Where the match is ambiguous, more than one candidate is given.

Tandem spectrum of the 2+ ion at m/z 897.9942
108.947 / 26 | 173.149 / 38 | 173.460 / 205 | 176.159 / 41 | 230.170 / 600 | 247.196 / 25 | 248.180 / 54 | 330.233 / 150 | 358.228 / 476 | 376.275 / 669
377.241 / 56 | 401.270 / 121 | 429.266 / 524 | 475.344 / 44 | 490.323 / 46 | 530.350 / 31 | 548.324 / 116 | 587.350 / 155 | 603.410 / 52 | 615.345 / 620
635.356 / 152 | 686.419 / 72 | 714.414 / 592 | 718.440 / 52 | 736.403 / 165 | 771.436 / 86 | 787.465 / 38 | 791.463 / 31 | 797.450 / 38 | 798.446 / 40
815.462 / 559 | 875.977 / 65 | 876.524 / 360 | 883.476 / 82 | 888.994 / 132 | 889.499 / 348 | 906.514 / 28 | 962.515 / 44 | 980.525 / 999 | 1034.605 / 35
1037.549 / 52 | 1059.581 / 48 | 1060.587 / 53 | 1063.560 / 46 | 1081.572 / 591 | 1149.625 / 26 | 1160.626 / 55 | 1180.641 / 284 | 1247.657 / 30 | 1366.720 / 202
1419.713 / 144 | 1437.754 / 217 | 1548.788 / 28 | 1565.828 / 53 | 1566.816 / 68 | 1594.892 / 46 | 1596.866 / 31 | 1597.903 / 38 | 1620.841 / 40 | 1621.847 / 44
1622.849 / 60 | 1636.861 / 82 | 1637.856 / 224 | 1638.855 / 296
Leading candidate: [+229.1629]-QAWVTPFTSGDK[+229.1629] [99%]
Monoisotopic mass: 1793.9718 Da; Protein: Short-chain specific acyl-CoA dehydrogenase, mitochondrial (ACADS, P16219); Measured neutral mass: 1793.974 Da
Assignments:
* 230.170 = tag ion
* 330.233 = a1
* 358.228 = b1
* 376.275 = y1
* 401.270 = a2
* 429.266 = b2
* 548.324 = y3
* 587.350 = a3
* 615.345 = b3
* 635.356 = y4
* 686.419 = a4
* 714.414 = b4
* 736.403 = y5
* 787.465 = a5
* 797.450 = b5-H2O
* 815.462 = b5
* 883.476 = y6
* 888.994 = prec-H2O(2+)
* 962.515 = y7-H2O
* 980.525 = y7
* 1059.581 = b7
* 1060.587 = b7 isotope
* 1063.560 = y8-H2O
* 1081.572 = y8
* 1160.626 = b8
* 1180.641 = y9
* 1247.657 = b9
* 1366.720 = y10
* 1419.713 = b11
* 1437.754 = y11

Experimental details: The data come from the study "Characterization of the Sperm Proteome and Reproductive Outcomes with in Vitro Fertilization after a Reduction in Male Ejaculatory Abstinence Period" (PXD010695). The biological material was derived from Homo sapiens. Sample details: material: sperm from semen; clinical group: normal. Peptides were produced with trypsin as the protease. Spectra from Orbitrap Fusion, fragmentation method HCD.